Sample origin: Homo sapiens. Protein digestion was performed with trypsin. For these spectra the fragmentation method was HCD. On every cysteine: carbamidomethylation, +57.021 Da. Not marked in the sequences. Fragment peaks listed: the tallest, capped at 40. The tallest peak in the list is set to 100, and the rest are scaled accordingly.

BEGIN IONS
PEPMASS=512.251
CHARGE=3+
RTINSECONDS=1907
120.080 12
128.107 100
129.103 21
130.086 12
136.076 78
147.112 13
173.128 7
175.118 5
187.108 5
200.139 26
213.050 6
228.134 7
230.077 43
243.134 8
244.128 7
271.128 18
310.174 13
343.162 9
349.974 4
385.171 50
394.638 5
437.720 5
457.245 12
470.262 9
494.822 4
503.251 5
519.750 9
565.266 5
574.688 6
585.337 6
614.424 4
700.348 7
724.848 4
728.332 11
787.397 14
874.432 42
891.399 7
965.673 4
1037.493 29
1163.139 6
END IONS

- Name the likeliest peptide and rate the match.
  [+42.0106]-LDNIYSSDKFYK
Match probability: 0.99

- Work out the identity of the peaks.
  120.08 imm(F); 128.11 a1; 129.10 y1-18; 130.09 y1-17; 136.08 imm(Y); 147.11 y1; 200.14 int NI-28; 228.13 int NI; 230.08 int DN; 243.13 a2; 244.13 int DK; 271.13 b2; 310.17 y2; 343.16 int DNI; 385.17 b3; 437.72 y7^2+; 457.25 y3; 585.34 y4; 787.40 y6; 874.43 y7; 1037.49 y8